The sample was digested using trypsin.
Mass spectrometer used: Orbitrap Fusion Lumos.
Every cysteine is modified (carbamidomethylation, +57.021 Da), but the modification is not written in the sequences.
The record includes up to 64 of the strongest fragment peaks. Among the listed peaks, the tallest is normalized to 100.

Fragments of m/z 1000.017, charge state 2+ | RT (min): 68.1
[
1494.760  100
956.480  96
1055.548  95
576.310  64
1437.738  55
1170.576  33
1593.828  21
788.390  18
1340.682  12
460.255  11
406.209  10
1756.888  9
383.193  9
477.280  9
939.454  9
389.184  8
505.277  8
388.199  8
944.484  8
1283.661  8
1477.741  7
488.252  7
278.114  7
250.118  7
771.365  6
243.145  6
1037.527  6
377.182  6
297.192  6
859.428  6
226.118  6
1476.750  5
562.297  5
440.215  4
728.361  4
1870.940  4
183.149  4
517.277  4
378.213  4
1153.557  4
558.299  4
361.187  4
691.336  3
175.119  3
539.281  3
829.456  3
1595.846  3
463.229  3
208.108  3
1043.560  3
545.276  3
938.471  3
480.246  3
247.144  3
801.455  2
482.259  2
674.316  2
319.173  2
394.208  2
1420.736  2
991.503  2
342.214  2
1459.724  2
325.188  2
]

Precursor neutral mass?
Taking the proton mass 1.00728 off the m/z and then multiplying by 2 gives 1998.019 Da.

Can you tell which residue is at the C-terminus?
R, that is, arginine.

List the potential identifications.
KNYVGPGIDVPAPDVGTSGR
Match probability: 99%

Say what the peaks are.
{"175.12": "y1", "226.12": "b2-NH3", "243.15": "b2", "250.12": "NY-CO internal", "278.11": "NY internal", "319.17": "y3", "325.19": "GPGI internal", "377.18": "NYV internal", "378.21": "a3", "383.19": "PGID internal", "388.20": "b3-H2O", "389.18": "b3-NH3", "406.21": "b3", "477.28": "a4", "480.25": "PAPDV internal", "482.26": "PGIDV internal", "488.25": "b4-NH3", "505.28": "b4", "545.28": "b5-NH3", "558.30": "y6-H2O", "562.30": "b5", "576.31": "y6", "674.32": "y7-NH3", "691.34": "y7", "771.37": "y8-NH3", "788.39": "y8", "829.46": "b8", "859.43": "y9", "938.47": "y10-H2O", "939.45": "y10-NH3", "944.48": "b9", "956.48": "y10", "991.50": "precursor-NH3++", "1043.56": "b10", "1055.55": "y11", "1153.56": "y12-NH3", "1170.58": "y12", "1283.66": "y13", "1340.68": "y14", "1437.74": "y15", "1476.75": "y16-H2O", "1477.74": "y16-NH3", "1494.76": "y16", "1593.83": "y17", "1756.89": "y18", "1870.94": "y19"}

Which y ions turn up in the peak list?
y1, y3, y6, y7, y8, y9, y10, y11, y12, y13, y14, y15, y16, y17, y18 and y19.

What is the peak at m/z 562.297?
m/z 562.297 = b5; the first 5 residues (KNYVG), charge 1+.

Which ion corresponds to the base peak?
The ion y16 accounts for m/z 1494.760: the last 16 residues (GPGIDVPAPDVGTSGR), charge 1+.

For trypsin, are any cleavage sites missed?
1 (after K1).